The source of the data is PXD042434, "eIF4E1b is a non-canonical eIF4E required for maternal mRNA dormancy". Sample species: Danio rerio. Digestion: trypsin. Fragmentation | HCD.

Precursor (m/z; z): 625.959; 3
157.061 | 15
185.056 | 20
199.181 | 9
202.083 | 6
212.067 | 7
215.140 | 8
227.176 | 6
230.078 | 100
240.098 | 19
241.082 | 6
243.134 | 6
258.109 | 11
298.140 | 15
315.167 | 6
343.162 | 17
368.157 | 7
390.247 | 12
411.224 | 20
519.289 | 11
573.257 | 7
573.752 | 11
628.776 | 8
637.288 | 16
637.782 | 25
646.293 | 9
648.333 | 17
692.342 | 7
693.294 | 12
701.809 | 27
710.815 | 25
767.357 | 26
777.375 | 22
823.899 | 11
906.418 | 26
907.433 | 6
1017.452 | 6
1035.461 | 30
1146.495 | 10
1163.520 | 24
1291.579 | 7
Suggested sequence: NN[Deamidated]LLEQQEEEEESRK (toss-up, 55%); or N[Deamidated]NLLEQQEEEEESRK (toss-up, 40%)
Protein: Myosin-10 isoform X1 (myh10, A0A8M3BA62)
Fragment annotation for the first candidate: {"390.247": "y3 +SRK", "519.289": "y4 +E", "648.333": "y5 +E", "777.375": "y6 +E", "906.418": "y7 +E", "1035.461": "y8 +E", "1163.520": "y9 +Q", "1291.579": "y10 +Q", "646.293": "y10++", "710.815": "y11++ +E", "767.357": "y12++ +L", "823.899": "y13++ +L", "230.078": "b2 +NN[Deamidated]", "343.162": "b3 +L", "1017.452": "y8-H2O", "1146.495": "y9-NH3", "573.257": "y9-H2O++", "573.752": "y9-NH3++", "637.288": "y10-H2O++", "637.782": "y10-NH3++", "701.809": "y11-H2O++", "212.067": "b2-H2O", "202.083": "a2", "315.167": "a3", "199.181": "internal LL-CO", "215.140": "internal LE-CO", "227.176": "internal LL", "240.098": "internal EQ-H2O", "243.134": "internal LE", "258.109": "internal EQ"}